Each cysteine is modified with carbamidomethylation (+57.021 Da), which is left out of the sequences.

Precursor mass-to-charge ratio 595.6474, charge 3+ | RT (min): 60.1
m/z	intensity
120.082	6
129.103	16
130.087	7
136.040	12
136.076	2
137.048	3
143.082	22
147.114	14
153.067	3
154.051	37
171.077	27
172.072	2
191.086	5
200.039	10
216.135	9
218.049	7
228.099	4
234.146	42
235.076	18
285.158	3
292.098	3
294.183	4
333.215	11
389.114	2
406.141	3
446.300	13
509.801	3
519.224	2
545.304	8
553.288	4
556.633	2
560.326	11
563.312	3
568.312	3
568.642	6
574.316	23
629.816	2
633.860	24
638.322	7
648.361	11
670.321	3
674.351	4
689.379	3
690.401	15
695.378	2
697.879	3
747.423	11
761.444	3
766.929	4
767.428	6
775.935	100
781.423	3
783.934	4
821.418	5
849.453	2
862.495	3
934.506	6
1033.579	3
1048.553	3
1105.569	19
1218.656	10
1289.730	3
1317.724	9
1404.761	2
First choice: SM[Oxidation]GNLFTRTLSDIVSK
Reliability: 99%
PTMs: oxidation on M2 | Calculated mass: 1783.9138 Da | Explained intensity: 65% | Bond coverage: 14 of 15
Peaks accounted for: y14++ = 775.935, y2 = 234.146, b2-CH4SO = 171.077, y11++ = 633.860, precursor-CH4SO+++ = 574.316, b2 = 235.076, y1-H2O = 129.103, y12++ = 690.401, y1 = 147.114, y4 = 446.300, y3 = 333.215, y13++ = 747.423, y10++ = 560.326, y6 = 648.361, y2-H2O = 216.135, y1-NH3 = 130.087, y14-NH3++ = 767.428, immonium F = 120.082, y14-H2O++ = 766.929, b3-CH4SO = 228.099, b4 = 406.141, b12++ = 670.321, b3 = 292.098, y8 = 862.495, int(GNL) = 285.158, y9++ = 509.801, y7 = 761.444, y15++ = 849.453, int(GN) = 172.072, b5 = 519.224, b4-NH3 = 389.114

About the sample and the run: The specimen is from Homo sapiens. Digestion enzyme: trypsin. For these spectra the fragmentation method was HCD.